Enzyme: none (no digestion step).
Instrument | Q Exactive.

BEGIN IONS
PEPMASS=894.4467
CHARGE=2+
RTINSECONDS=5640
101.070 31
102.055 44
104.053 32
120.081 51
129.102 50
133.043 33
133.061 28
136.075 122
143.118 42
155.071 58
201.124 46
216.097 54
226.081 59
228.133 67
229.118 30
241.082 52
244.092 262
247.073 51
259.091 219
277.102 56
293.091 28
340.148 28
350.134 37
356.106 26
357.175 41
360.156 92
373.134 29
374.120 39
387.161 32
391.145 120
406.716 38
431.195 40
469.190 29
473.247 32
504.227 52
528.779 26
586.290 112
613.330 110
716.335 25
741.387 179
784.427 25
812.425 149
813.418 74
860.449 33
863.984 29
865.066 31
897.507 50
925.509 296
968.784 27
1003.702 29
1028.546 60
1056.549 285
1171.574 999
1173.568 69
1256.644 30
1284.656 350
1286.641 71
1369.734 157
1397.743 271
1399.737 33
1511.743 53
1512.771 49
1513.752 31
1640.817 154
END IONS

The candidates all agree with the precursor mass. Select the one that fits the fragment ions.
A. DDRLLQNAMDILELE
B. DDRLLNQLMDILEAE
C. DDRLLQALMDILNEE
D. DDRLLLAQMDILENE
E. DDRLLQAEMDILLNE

DDRLLQALMDILNEE (C).

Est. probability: 99%
Peak annotations: [(101.07, "imm. Q"), (102.06, "imm. E"), (104.05, "imm. M"), (201.12, "internal DI-CO"), (216.10, "internal NE-CO"), (226.08, "internal NE-H2O"), (228.13, "internal LN"), (229.12, "internal DI"), (244.09, "internal NE"), (247.07, "internal MD"), (259.09, "y(2)-H2O"), (277.10, "y(2)"), (357.18, "internal LNE"), (360.16, "internal LMD"), (373.13, "y(3)-H2O"), (374.12, "y(3)-NH3"), (387.16, "b(3)"), (391.15, "y(3)"), (406.72, "b(7)²⁺"), (431.20, "internal ALMD"), (504.23, "y(4)"), (528.78, "b(9)²⁺"), (586.29, "b(10)²⁺"), (613.33, "b(5)"), (741.39, "b(6)"), (784.43, "a(7)"), (812.43, "b(7)"), (897.51, "a(8)"), (925.51, "b(8)"), (1028.55, "a(9)"), (1056.55, "b(9)"), (1171.57, "b(10)"), (1284.66, "b(11)"), (1397.74, "b(12)"), (1640.82, "b(14)")]